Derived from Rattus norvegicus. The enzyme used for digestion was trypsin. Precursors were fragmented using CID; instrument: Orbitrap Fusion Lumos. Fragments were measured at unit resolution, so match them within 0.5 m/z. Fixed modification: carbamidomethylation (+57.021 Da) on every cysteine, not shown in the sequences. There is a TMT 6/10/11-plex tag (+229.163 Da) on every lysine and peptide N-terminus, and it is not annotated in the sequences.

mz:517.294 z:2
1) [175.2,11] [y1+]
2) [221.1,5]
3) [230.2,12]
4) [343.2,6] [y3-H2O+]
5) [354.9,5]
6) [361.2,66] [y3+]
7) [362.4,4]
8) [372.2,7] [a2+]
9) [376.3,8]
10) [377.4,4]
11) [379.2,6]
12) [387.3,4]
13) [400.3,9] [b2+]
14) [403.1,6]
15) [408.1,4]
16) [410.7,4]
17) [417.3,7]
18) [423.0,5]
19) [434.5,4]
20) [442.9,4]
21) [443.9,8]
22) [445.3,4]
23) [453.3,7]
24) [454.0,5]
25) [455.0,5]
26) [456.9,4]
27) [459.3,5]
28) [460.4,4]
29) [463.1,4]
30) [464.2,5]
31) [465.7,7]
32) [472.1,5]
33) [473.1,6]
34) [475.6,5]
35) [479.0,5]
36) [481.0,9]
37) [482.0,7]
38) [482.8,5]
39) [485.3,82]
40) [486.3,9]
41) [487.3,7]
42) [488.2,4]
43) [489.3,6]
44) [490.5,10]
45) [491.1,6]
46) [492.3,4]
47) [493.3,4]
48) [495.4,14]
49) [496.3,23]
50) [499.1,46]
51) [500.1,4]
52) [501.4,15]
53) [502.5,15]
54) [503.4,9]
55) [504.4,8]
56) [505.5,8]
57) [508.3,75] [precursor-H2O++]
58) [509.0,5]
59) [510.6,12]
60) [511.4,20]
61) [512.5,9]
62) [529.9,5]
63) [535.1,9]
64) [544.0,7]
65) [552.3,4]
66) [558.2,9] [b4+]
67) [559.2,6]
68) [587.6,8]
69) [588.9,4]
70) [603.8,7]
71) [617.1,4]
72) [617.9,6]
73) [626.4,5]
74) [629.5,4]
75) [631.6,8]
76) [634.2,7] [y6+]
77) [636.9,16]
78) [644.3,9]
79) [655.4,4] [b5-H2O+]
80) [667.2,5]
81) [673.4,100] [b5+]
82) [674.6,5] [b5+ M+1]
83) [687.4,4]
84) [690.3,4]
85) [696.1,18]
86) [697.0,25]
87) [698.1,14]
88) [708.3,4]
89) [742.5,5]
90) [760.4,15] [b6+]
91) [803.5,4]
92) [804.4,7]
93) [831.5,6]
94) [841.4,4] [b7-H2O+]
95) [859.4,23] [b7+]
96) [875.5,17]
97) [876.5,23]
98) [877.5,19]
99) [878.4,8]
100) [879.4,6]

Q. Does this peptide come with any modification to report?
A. None to report.

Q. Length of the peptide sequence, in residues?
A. The peptide has 8 residues.

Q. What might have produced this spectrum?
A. GLGTDSVR (strong)

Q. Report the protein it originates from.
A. Cysteine sulfinic acid decarboxylase (Csad, Q64611), residues 202 to 209.

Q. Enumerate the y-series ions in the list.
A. y1, y3 and y6.